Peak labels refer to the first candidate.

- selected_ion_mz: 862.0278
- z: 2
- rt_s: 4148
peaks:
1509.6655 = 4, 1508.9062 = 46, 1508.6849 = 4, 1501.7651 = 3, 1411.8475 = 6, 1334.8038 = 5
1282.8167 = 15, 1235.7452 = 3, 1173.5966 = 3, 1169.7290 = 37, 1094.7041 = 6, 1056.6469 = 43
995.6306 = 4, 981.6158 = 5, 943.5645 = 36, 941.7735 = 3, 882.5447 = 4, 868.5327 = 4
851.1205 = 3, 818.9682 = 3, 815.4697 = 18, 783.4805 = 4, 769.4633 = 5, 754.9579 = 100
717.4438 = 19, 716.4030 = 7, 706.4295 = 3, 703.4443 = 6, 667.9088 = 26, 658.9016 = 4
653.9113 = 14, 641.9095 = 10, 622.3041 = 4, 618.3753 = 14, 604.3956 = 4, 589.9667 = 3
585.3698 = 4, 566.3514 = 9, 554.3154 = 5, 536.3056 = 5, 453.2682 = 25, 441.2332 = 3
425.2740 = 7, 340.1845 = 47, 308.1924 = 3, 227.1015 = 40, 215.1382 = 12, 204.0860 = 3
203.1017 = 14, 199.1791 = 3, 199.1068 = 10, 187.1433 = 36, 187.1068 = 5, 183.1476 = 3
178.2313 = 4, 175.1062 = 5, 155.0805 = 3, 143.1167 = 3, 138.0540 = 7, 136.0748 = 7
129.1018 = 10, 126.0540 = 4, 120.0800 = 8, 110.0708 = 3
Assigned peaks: {"175.1062": "y2 +VG", "716.4030": "y7", "815.4697": "y8 +V", "943.5645": "y9 +K", "1056.6469": "y10 +I", "1169.7290": "y11 +I", "585.3698": "y11^2+", "1282.8167": "y12 +I", "641.9095": "y12^2+", "1411.8475": "y13 +E", "706.4295": "y13^2+", "1508.9062": "y14 +P", "754.9579": "y14^2+", "215.1382": "b2 +TI", "441.2332": "b4 +PE", "554.3154": "b5 +I", "536.3056": "b5-18", "187.1433": "a2", "199.1068": "internal PE-28", "227.1015": "internal PE", "340.1845": "internal IPE", "453.2682": "internal IPEI", "566.3514": "internal PEIII"}
Interpretation: TIPEIIIKVRGTQVVG - 99%
Mods: none
Theoretical neutral mass: 1722.0404 Da
Error: +0.4 ppm
Explained intensity: 68%
Bonds covered: 9 of 15
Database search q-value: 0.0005
Protein: Coagulation factor XIII A chain (F13A1, P00488)
Taxon: Homo sapiens
Neutral mass: 1722.041 Da
Residues whose order the peaks leave open: T1-I2, R10-V14, V15-G16

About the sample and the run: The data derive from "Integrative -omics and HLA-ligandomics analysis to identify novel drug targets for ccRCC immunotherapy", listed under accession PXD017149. Sample: Homo sapiens. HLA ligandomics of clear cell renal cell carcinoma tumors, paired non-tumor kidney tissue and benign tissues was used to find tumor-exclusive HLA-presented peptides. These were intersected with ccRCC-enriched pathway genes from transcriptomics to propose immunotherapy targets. Sample conditions: material: tumor tissue; clinical group: clear cell renal cell carcinoma; extract: HLA class II peptides (Tü39 and L243 immunoprecipitation). The peptides were not produced by a protease digestion step. Spectra from LTQ Orbitrap, fragmentation method HCD.